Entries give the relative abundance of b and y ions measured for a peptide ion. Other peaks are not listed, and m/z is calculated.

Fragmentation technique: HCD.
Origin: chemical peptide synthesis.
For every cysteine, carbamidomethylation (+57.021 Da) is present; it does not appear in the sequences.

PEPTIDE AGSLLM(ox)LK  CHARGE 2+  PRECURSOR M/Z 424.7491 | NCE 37
[129.07,619] [b2]
[147.11,470] [y1]
[216.10,310] [b3]
[260.20,729] [y2]
[317.20,40] [y5 2+]
[329.18,70] [b4]
[407.23,689] [y3]
[520.32,999] [y4]
[589.30,130] [b6]
[633.40,180] [y5]
[702.39,40] [b7]
[720.43,60] [y6]
[777.45,110] [y7]

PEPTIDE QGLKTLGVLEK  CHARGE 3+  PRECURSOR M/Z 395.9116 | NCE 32
[147.11,719] [y1]
[186.09,30] [b2]
[195.12,60] [y3 2+]
[244.66,30] [y4 2+]
[276.16,599] [y2]
[299.17,50] [b3]
[329.71,20] [y6 2+]
[389.24,989] [y3]
[427.27,30] [b4]
[444.28,40] [y8 2+]
[488.31,190] [y4]
[528.31,30] [b5]
[529.33,30] [y10 2+]
[545.33,999] [y5]
[658.41,180] [y6]
[698.42,10] [b7]
[759.46,140] [y7]
[887.56,20] [y8]

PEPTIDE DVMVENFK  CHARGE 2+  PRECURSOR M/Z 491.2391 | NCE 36
[147.11,290] [y1]
[215.10,829] [b2]
[294.18,699] [y2]
[408.22,709] [y3]
[445.21,20] [b4]
[537.27,749] [y4]
[636.34,999] [y5]
[767.38,929] [y6]

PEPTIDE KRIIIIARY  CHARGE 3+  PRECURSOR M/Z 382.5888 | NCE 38
[182.08,60] [y1]
[199.65,50] [b3 2+]
[256.19,40] [b4 2+]
[261.66,20] [y4 2+]
[285.20,200] [b2]
[338.18,90] [y2]
[398.29,200] [b3]
[409.22,709] [y3]
[511.37,280] [b4]
[522.30,999] [y4]
[624.46,90] [b5]
[635.39,290] [y5]
[748.47,20] [y6]

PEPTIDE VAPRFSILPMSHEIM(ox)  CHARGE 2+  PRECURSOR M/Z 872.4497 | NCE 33
[166.05,160] [y1]
[171.11,20] [b2]
[279.14,100] [y2]
[408.18,10] [y3]
[424.27,30] [b4]
[442.77,20] [b8 2+]
[491.30,60] [b9 2+]
[545.24,110] [y4]
[556.82,20] [b10 2+]
[571.34,20] [b5]
[600.33,20] [b11 2+]
[632.27,70] [y5]
[658.37,30] [b6]
[668.86,240] [b12 2+]
[733.38,999] [b13 2+]
[771.45,130] [b7]
[787.40,90] [y13 2+]
[789.93,230] [b14 2+]
[822.92,20] [y14 2+]
[860.36,200] [y7]
[884.54,689] [b8]
[973.45,30] [y8]
[981.59,10] [b9]
[1112.63,180] [b10]
[1199.66,330] [b11]
[1336.72,70] [b12]
[1465.76,30] [b13]

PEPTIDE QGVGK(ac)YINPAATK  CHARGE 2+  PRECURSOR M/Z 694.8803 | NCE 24
[147.11,70] [y1]
[186.09,100] [b2]
[248.16,170] [y2]
[285.16,270] [b3]
[319.20,110] [y3]
[342.18,350] [b4]
[390.23,10] [y4]
[487.29,400] [y5]
[512.28,100] [b5]
[524.30,80] [y9 2+]
[535.79,10] [b10 2+]
[552.81,100] [y10 2+]
[601.33,410] [y6]
[602.34,160] [y11 2+]
[621.83,10] [b12 2+]
[630.85,30] [y12 2+]
[675.35,40] [b6]
[714.41,450] [y7]
[788.43,50] [b7]
[877.48,999] [y8]
[902.47,80] [b8]
[1047.58,110] [y9]
[1070.56,10] [b10]
[1104.60,460] [y10]
[1141.60,50] [b11]
[1203.67,60] [y11]
[1242.65,10] [b12]
[1260.69,30] [y12]

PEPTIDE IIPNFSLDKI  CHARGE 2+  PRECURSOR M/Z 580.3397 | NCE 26
[132.10,20] [y1]
[227.18,190] [b2]
[260.20,20] [y2]
[375.22,10] [y3]
[467.26,999] [y8 2+]
[523.80,20] [y9 2+]
[575.34,30] [y5]
[722.41,60] [y6]
[836.45,40] [y7]
[933.50,819] [y8]

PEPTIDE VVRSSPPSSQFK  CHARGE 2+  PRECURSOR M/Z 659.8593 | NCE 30
[147.11,599] [y1]
[199.14,70] [b2]
[294.18,749] [y2]
[313.68,110] [b6 2+]
[355.25,140] [b3]
[362.21,90] [b7 2+]
[405.73,150] [b8 2+]
[422.24,100] [y3]
[442.28,30] [b4]
[449.24,120] [b9 2+]
[509.27,150] [y4]
[513.27,150] [b10 2+]
[529.31,450] [b5]
[560.79,90] [y10 2+]
[586.81,150] [b11 2+]
[610.33,90] [y11 2+]
[693.36,90] [y6]
[790.41,320] [y7]
[810.45,290] [b8]
[877.44,30] [y8]
[897.48,280] [b9]
[964.47,150] [y9]
[1025.54,999] [b10]
[1172.61,370] [b11]

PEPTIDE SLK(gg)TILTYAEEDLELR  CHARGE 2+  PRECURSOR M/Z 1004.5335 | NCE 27
[175.12,70] [y1]
[288.20,70] [y2]
[417.25,60] [y3]
[443.26,569] [b3]
[530.33,70] [y4]
[544.31,200] [b4]
[645.36,110] [y5]
[657.39,300] [b5]
[770.48,320] [b6]
[774.40,100] [y6]
[871.52,220] [b7]
[903.44,240] [y7]
[904.48,480] [y14 2+]
[974.48,460] [y8]
[1034.59,110] [b8]
[1137.54,500] [y9]
[1238.59,999] [y10]
[1351.67,999] [y11]
[1464.76,370] [y12]
[1565.81,549] [y13]